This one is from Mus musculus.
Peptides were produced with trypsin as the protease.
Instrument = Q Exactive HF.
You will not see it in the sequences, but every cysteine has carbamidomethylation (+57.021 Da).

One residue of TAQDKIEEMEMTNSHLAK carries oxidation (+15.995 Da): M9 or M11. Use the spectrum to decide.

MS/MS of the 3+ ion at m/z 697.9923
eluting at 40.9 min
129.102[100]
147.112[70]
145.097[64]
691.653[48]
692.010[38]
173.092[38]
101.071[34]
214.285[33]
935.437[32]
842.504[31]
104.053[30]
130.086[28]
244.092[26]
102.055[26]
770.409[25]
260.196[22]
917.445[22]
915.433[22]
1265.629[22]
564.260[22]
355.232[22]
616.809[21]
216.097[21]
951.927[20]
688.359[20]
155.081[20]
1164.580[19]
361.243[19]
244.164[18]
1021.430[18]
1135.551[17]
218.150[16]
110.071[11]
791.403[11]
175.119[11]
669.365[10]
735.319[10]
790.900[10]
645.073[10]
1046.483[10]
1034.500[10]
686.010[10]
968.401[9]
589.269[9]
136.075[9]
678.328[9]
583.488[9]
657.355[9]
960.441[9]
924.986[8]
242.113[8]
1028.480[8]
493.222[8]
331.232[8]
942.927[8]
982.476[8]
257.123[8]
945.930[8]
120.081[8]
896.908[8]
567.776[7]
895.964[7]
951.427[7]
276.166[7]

M11 is the modified position, so the peptide reads TAQDKIEEMEM[+15.9949]TNSHLAK. M11, not M9, is consistent with y8 at 917.445 and b9 at 1046.483.

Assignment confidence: secure, 99%
Marked peaks: {"y1-18": 129.102, "y1": 147.112, "a2": 145.097, "b2": 173.092, "Q immonium": 101.071, "M immonium": 104.053, "y1-17": 130.086, "E immonium": 102.055, "y7": 770.409, "y8": 917.445, "b8": 915.433, "y16-17^2": 951.927, "b2-18": 155.081, "y2": 218.150, "H immonium": 110.071, "y6": 669.365, "b9": 1046.483, "y10^2": 589.269, "b6": 657.355, "y16^2": 960.441, "b9-18": 1028.480, "y3": 331.232, "y16-18^2": 951.427}